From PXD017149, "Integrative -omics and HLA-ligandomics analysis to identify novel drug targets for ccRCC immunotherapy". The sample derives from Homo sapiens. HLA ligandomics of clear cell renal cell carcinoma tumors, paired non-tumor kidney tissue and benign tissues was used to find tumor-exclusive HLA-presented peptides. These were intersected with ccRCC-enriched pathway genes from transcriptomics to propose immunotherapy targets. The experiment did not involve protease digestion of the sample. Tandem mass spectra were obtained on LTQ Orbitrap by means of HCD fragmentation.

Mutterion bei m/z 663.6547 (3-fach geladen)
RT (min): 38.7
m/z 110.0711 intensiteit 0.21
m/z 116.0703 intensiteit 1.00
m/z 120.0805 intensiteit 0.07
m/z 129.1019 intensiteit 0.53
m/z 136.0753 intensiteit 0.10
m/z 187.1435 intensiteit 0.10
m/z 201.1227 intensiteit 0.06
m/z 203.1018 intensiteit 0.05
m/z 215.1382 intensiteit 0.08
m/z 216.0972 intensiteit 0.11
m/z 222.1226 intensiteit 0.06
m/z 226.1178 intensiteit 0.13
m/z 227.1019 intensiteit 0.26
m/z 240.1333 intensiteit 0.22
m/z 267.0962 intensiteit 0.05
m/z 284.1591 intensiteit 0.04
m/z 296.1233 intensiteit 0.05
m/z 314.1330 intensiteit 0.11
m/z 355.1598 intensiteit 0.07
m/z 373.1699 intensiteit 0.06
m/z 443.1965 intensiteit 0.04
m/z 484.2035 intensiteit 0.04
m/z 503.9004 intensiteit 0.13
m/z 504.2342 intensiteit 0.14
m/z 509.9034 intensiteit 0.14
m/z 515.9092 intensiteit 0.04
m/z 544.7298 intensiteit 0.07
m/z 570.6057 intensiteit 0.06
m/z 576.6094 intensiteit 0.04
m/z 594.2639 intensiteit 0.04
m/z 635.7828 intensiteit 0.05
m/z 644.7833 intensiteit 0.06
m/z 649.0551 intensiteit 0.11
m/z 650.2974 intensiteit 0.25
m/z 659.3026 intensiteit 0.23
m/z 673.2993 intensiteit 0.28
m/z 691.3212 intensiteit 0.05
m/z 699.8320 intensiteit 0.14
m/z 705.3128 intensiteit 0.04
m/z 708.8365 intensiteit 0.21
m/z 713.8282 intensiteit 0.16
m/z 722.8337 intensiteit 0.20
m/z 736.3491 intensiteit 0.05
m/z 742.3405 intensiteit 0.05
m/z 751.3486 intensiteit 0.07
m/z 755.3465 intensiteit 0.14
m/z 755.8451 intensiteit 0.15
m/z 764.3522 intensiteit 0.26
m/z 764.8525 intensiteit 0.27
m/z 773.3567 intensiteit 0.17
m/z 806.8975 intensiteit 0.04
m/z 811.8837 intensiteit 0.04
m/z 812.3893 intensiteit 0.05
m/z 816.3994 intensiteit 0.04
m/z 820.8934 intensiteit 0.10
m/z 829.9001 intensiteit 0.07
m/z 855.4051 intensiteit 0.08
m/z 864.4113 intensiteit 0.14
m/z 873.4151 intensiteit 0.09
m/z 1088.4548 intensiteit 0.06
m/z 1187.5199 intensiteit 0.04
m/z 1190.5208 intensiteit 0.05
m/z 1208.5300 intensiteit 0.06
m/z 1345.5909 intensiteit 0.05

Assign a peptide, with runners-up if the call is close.
- EKDEYACRVNHVTLSQP | high

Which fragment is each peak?
- 116.0703: y1+
- 373.1699: b3+
- 1208.5300: b10+
- 1345.5909: b11+
- 673.2993: b11++
- 722.8337: b12++
- 773.3567: b13++
- 829.9001: b14++
- 873.4151: b15++
- 226.1178: y2-H2O+
- 227.1019: y2-NH3+
- 314.1330: y3-NH3+
- 240.1333: b2-H2O+
- 355.1598: b3-H2O+
- 484.2035: b4-H2O+
- 1190.5208: b10-H2O+
- 713.8282: b12-H2O++
- 764.3522: b13-H2O++
- 820.8934: b14-H2O++
- 864.4113: b15-H2O++
- 187.1435: TL-CO internal
- 201.1227: VT internal
- 215.1382: TL internal
- 216.0972: SQ internal
- 110.0711: H immonium
- 136.0753: Y immonium
- 764.8525: b13-H2O++ isotope

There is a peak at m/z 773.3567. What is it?
The peak at m/z 773.3567 is the ion b13++, which here means the first 13 residues (EKDEYACRVNHVT), charge 2+.

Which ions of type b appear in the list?
b3, b10, b11, b12, b13, b14 and b15.

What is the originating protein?
Beta-2-microglobulin (B2M, P61769), residues 94 to 110.